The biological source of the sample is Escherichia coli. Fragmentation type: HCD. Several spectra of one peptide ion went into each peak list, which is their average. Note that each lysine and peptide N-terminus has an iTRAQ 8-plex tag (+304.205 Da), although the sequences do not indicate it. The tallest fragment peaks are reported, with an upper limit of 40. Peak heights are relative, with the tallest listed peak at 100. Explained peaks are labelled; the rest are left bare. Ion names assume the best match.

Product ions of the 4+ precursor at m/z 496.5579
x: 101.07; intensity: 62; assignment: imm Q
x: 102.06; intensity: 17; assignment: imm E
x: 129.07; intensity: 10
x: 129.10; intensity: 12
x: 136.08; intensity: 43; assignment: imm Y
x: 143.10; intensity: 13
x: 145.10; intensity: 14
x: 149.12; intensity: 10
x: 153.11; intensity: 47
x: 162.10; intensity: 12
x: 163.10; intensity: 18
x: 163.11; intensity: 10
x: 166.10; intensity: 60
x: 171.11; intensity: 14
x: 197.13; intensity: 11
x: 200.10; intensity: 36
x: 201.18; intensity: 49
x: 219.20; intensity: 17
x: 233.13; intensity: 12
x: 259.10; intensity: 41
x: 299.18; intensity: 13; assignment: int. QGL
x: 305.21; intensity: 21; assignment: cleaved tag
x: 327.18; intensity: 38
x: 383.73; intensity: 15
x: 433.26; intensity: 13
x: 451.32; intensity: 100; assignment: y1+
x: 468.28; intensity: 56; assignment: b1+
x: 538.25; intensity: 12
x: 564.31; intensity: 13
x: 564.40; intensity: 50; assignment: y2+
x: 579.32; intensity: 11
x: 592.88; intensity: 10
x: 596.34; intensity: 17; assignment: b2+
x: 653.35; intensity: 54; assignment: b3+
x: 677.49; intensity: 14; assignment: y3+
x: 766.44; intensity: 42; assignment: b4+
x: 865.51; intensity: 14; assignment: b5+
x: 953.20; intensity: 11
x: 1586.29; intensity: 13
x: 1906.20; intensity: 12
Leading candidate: YQGLVAQIELLK (prob. 99%)
Modifications: only the fixed ones
Chemical formula: C78[13C]14H155N21[15N]2O24
Calculated mass: 1982.2026 Da
Backbone bonds with an ion: 8 of 11
Species: Escherichia coli